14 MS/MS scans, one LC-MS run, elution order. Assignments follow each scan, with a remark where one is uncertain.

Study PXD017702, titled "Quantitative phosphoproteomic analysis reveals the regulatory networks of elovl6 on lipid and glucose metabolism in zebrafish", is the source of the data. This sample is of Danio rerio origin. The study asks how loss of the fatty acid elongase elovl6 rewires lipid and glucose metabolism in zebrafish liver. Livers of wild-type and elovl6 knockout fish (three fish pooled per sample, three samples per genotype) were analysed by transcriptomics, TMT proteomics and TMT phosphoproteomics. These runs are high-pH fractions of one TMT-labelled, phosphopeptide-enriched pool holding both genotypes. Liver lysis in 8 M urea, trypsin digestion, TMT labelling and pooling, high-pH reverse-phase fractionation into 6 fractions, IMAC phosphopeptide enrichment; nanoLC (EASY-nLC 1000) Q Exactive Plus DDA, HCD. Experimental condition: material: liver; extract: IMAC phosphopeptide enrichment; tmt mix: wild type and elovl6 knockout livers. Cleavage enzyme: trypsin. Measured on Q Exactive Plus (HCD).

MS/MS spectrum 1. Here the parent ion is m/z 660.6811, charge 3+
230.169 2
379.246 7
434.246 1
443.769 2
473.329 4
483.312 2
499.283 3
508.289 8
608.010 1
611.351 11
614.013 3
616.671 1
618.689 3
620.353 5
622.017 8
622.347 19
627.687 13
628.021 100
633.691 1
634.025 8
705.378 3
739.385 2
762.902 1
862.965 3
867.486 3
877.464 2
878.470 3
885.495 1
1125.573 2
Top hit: (tmt)-SRPLS(ph)DEEQRPK(tmt)
P(correct): 55%
Alternatives: (tmt)-S(ph)RPLSDEEQRPK(tmt) - 30%
Positional isomers that this scan does not fully resolve.
Interpreted peaks (top candidate): 473.329 = y2; 379.246 = y4 2+; 443.769 = y5 2+; 508.289 = y6 2+; 499.283 = y6-H2O 2+; 867.486 = b6-H3PO4; 434.246 = b6-H3PO4 2+; 1125.573 = b8-H3PO4; 705.378 = b10-H3PO4 2+; 628.021 = prec-H3PO4 3+; 230.169 = intact tag

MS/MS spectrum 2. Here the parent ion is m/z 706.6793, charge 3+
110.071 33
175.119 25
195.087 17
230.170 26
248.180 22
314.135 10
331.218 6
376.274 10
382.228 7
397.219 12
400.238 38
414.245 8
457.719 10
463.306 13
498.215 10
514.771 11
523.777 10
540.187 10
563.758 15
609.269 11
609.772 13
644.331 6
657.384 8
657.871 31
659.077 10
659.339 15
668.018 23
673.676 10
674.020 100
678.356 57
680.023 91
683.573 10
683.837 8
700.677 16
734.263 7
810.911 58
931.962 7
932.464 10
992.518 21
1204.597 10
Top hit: (tmt)-TS(ph)PYRPDGQSQESK(tmt)
P(correct): 90%
Share of listed intensity explained: 42%
Backbone bonds with an ion: 6 of 13
Interpreted peaks: 376.274 = y1; 463.306 = y2; 992.518 = y7; 1204.597 = y9; 810.911 = y12 2+; 331.218 = b1; 498.215 = b2; 457.719 = b5 2+; 563.758 = b7 2+; 400.238 = b2-H3PO4; 514.771 = b7-H3PO4 2+; 674.020 = prec-H3PO4 3+; 700.677 = prec-H2O 3+; 230.170 = intact tag

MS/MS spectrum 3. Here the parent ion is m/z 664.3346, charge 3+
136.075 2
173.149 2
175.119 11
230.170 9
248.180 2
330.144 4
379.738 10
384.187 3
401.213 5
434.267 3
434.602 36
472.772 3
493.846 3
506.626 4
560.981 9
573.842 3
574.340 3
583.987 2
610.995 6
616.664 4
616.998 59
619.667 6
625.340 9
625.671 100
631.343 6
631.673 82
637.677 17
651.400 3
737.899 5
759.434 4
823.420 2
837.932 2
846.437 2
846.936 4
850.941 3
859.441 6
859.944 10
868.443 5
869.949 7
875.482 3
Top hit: (ac)-TS(ph)YTDK(tmt)GEK(tmt)PER
P(correct): 80%
Alternatives: (ac)-TSY(ph)TDK(tmt)GEK(tmt)PER - 10%; (ac)-T(ph)SYTDK(tmt)GEK(tmt)PER - 5%
Positional isomers that this scan does not fully resolve.
Interpreted peaks (top candidate): 175.119 = y1; 401.213 = y3; 379.738 = y4 2+; 472.772 = y6 2+; 651.400 = y7 2+; 759.434 = y9 2+; 506.626 = y9 3+; 560.981 = y10 3+; 384.187 = y3-NH3; 875.482 = y11-H3PO4 2+; 859.944 = b11-H3PO4 2+; 631.673 = prec-H3PO4 3+; 574.340 = int TDK(tmt); 136.075 = Y immonium; 230.170 = intact tag

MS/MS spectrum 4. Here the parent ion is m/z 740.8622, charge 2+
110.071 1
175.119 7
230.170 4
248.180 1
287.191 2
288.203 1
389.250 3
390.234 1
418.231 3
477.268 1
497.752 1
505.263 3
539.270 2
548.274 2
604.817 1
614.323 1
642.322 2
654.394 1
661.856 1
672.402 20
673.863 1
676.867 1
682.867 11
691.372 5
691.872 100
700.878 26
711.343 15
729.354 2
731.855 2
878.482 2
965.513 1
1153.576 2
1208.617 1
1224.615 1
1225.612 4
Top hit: (tmt)-GMSHS(ph)PSVTLR
P(correct): 95%
Share of listed intensity explained: 75%
Backbone bonds with an ion: 8 of 10
Interpreted peaks: 175.119 = y1; 288.203 = y2; 389.250 = y3; 672.402 = y6; 287.191 = b1; 418.231 = b2; 505.263 = b3; 642.322 = b4; 654.394 = y6-H2O; 878.482 = y8-H3PO4; 965.513 = y9-H3PO4; 711.343 = b5-H3PO4; 497.752 = b8-H3PO4 2+; 548.274 = b9-H3PO4 2+; 1208.617 = b10-H3PO4; 604.817 = b10-H3PO4 2+; 390.234 = a2; 477.268 = a3; 614.323 = a4; 691.872 = prec-H3PO4 2+; 731.855 = prec-H2O 2+; 110.071 = H immonium; 230.170 = intact tag

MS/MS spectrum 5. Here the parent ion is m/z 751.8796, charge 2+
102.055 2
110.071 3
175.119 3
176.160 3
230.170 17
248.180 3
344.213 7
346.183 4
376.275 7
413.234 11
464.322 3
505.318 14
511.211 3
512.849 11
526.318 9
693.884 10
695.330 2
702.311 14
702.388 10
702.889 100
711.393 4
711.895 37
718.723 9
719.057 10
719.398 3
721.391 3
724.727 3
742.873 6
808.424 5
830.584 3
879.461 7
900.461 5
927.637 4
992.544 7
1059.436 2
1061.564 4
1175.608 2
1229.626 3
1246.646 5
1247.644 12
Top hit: (tmt)-NS(ph)LASTDEK(tmt)
P(correct): 99%
Share of listed intensity explained: 57%
Backbone bonds with an ion: 7 of 8
Interpreted peaks: 376.275 = y1; 505.318 = y2; 721.391 = y4; 808.424 = y5; 879.461 = y6; 992.544 = y7; 344.213 = b1; 511.211 = b2; 695.330 = b4; 1061.564 = y8-H3PO4; 413.234 = b2-H3PO4; 526.318 = b3-H3PO4; 900.461 = b7-H3PO4; 702.889 = prec-H3PO4 2+; 742.873 = prec-H2O 2+; 102.055 = E immonium; 230.170 = intact tag

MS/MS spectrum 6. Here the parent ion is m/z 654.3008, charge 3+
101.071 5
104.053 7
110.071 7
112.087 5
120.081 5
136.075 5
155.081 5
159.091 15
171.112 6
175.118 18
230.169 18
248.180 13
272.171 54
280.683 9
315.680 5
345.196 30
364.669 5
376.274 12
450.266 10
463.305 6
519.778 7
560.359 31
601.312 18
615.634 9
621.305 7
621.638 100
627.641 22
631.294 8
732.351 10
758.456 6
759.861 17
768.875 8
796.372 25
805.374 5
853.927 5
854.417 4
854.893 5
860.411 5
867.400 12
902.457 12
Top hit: (tmt)-DSFSGSGWGAGQRS(ph)PR
P(correct): 85%
Share of listed intensity explained: 55%
Backbone bonds with an ion: 4 of 15
Interpreted peaks: 175.118 = y1; 272.171 = y2; 345.196 = b1; 867.400 = b7; 759.861 = y15-H3PO4 2+; 796.372 = b14-H3PO4 2+; 621.638 = prec-H3PO4 3+; 101.071 = Q immonium; 112.087 = R-NH3 immonium; 120.081 = F immonium; 159.091 = W immonium; 230.169 = intact tag

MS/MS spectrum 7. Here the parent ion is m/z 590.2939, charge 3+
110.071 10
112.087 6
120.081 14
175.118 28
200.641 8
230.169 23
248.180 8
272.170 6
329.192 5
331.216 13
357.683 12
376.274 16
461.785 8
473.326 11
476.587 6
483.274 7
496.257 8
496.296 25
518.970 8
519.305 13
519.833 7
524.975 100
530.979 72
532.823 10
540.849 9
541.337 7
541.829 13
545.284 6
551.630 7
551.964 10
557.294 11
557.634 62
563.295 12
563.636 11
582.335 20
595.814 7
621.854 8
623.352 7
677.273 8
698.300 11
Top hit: (tmt)-TPPLQRS(ph)PS(ph)QIR
P(correct): 90%
Share of listed intensity explained: 30%
Backbone bonds with an ion: 4 of 11
Interpreted peaks: 175.118 = y1; 331.216 = b1; 461.785 = b6 2+; 545.284 = b7 2+; 582.335 = y5-H3PO4; 496.296 = b7-H3PO4 2+; 557.634 = prec-H3PO4 3+; 112.087 = R-NH3 immonium; 230.169 = intact tag

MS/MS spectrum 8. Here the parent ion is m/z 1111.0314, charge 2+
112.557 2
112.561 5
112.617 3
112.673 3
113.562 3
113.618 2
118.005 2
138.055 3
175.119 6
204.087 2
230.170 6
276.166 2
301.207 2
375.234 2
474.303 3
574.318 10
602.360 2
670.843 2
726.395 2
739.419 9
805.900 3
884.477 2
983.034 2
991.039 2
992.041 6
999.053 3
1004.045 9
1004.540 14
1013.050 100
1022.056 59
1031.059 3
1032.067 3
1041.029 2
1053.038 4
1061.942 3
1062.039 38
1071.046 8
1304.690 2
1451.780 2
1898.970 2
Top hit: (tmt)-AFGS(ph)PNRVYT(ph)HQVVTR
P(correct): 98%
Share of listed intensity explained: 25%
Backbone bonds with an ion: 7 of 15
Interpreted peaks: 175.119 = y1; 276.166 = y2; 375.234 = y3; 474.303 = y4; 602.360 = y5; 739.419 = y6; 301.207 = b1; 1451.780 = y12-H3PO4; 726.395 = y12-H3PO4 2+; 574.318 = b4-H3PO4; 1062.039 = prec-H3PO4 2+; 230.170 = intact tag

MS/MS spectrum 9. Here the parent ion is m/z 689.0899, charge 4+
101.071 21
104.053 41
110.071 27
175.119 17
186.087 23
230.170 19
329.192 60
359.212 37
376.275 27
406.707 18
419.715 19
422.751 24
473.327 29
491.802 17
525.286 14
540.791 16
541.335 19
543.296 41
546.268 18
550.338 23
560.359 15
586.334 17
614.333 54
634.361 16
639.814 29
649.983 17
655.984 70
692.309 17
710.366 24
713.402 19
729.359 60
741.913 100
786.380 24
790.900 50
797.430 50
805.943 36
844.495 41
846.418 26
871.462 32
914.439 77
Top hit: (tmt)-EPSADGQMQGSQEVGGLK(tmt)S(ph)PGR
P(correct): 99%
Share of listed intensity explained: 66%
Backbone bonds with an ion: 10 of 21
Interpreted peaks: 175.119 = y1; 329.192 = y3; 540.791 = y8 2+; 790.900 = y13 2+; 359.212 = b1; 543.296 = b3; 614.333 = b4; 729.359 = b5; 786.380 = b6; 914.439 = b7; 491.802 = y8-H3PO4 2+; 541.335 = y9-H3PO4 2+; 710.366 = y11-NH3 2+; 713.402 = y12-H3PO4 2+; 741.913 = y13-H3PO4 2+; 805.943 = y14-H3PO4 2+; 846.418 = y14-NH3 2+; 871.462 = y15-H3PO4 2+; 525.286 = b3-H2O; 586.334 = a4; 186.087 = int GQ; 101.071 = Q immonium; 104.053 = M immonium; 230.170 = intact tag

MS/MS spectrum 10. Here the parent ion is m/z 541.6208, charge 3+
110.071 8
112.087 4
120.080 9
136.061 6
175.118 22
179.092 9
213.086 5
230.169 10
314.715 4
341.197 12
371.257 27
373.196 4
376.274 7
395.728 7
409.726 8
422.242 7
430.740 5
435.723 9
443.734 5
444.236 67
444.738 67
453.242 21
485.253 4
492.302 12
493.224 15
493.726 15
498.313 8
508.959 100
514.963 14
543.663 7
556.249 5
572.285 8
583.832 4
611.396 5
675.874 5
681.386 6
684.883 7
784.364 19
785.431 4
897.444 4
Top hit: (tmt)-EGSS(ph)PDLLALRR
P(correct): 55%
Alternatives: (tmt)-EGS(ph)SPDLLALRR - 30%
Positional isomers that this scan does not fully resolve.
Interpreted peaks (top candidate): 175.118 = y1; 314.715 = y5 2+; 371.257 = y6 2+; 498.313 = y4-NH3; 611.396 = y5-NH3; 583.832 = y11-H3PO4 2+; 485.253 = b3-H2O; 572.285 = b4-H3PO4; 784.364 = b6-H3PO4; 897.444 = b7-H3PO4; 675.874 = b11-H3PO4 2+; 508.959 = prec-H3PO4 3+; 112.087 = R-NH3 immonium; 230.169 = intact tag

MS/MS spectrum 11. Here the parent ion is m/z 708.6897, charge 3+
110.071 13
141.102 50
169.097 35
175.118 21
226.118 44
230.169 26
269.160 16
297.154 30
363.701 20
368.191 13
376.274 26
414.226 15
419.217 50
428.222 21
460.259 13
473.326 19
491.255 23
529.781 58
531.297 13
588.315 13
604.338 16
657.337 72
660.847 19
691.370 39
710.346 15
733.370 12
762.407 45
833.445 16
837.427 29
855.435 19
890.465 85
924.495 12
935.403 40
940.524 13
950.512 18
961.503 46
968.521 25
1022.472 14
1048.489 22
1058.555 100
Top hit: (tmt)-TEAGS(ph)PTLPAGAASLTTNR
P(correct): 99%
Share of listed intensity explained: 74%
Backbone bonds with an ion: 12 of 18
Interpreted peaks: 175.118 = y1; 491.255 = y4; 604.338 = y5; 691.370 = y6; 762.407 = y7; 833.445 = y8; 890.465 = y9; 961.503 = y10; 1058.555 = y11; 529.781 = y11 2+; 460.259 = b2; 531.297 = b3; 588.315 = b4; 657.337 = b5-H3PO4; 855.435 = b7-H3PO4; 935.403 = b7-H2O; 968.521 = b8-H3PO4; 1048.489 = b8-H2O; 141.102 = int PA-CO; 169.097 = int PA; 226.118 = int PAG; 297.154 = int PAGA; 368.191 = int PAGAA; 230.169 = intact tag

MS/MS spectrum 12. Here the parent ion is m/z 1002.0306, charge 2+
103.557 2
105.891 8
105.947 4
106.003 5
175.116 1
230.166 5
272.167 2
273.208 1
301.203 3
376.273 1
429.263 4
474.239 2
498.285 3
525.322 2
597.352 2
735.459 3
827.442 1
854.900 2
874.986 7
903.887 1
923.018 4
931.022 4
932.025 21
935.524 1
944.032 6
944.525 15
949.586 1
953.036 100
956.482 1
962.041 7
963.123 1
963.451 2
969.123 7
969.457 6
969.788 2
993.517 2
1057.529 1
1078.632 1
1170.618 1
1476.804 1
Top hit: (tmt)-AQS(ph)VTEETLPIPRPR
P(correct): 95%
Alternatives: (tmt)-AQSVT(ph)EETLPIPRPR - 5%
Positional isomers that this scan does not fully resolve.
Share of listed intensity explained: 56%
Backbone bonds with an ion: 8 of 14
Interpreted peaks (top candidate): 175.116 = y1; 272.167 = y2; 525.322 = y4; 735.459 = y6; 949.586 = y8; 1078.632 = y9; 301.203 = b1; 429.263 = b2; 1476.804 = y13-H3PO4; 498.285 = b3-H3PO4; 597.352 = b4-H3PO4; 827.442 = b6-H3PO4; 956.482 = b7-H3PO4; 1057.529 = b8-H3PO4; 1170.618 = b9-H3PO4; 273.208 = a1; 953.036 = prec-H3PO4 2+; 993.517 = prec-NH3 2+; 230.166 = intact tag

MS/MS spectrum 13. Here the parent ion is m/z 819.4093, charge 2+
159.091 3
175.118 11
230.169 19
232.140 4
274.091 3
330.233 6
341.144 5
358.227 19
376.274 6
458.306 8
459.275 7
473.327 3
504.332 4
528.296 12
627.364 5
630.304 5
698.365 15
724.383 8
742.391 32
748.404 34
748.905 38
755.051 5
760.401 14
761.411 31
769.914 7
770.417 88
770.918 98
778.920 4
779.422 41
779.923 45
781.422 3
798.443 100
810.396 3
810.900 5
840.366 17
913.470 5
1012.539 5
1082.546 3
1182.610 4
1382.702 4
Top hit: (tmt)-QTS(ph)VDPNELLGR
P(correct): 98%
Share of listed intensity explained: 62%
Backbone bonds with an ion: 8 of 11
Interpreted peaks: 175.118 = y1; 232.140 = y2; 458.306 = y4; 798.443 = y7; 913.470 = y8; 1012.539 = y9; 358.227 = b1; 459.275 = b2; 840.366 = b5; 781.422 = y7-NH3; 1182.610 = y11-H3PO4; 528.296 = b3-H3PO4; 627.364 = b4-H3PO4; 742.391 = b5-H3PO4; 330.233 = a1; 770.417 = prec-H3PO4 2+; 810.396 = prec-H2O 2+; 341.144 = int PNE; 230.169 = intact tag; 770.918 = prec-H3PO4 2+ 13C; 810.900 = prec-H2O 2+ 13C

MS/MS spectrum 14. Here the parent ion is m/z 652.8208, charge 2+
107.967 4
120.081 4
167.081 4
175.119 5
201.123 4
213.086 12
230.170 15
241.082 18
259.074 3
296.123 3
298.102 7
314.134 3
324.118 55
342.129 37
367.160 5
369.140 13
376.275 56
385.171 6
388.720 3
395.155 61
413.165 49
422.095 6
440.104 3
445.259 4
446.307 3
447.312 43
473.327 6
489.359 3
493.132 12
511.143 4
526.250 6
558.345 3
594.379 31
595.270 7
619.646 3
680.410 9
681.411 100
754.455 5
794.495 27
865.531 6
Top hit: (ac)-S(ph)ETAISFAK(tmt)
P(correct): 98%
Share of listed intensity explained: 65%
Backbone bonds with an ion: 6 of 8
Interpreted peaks: 376.275 = y1; 447.312 = y2; 594.379 = y3; 681.411 = y4; 794.495 = y5; 865.531 = y6; 440.104 = b3; 511.143 = b4; 241.082 = b2-H3PO4; 342.129 = b3-H3PO4; 422.095 = b3-H2O; 413.165 = b4-H3PO4; 493.132 = b4-H2O; 526.250 = b5-H3PO4; 201.123 = int IS; 120.081 = F immonium; 230.170 = intact tag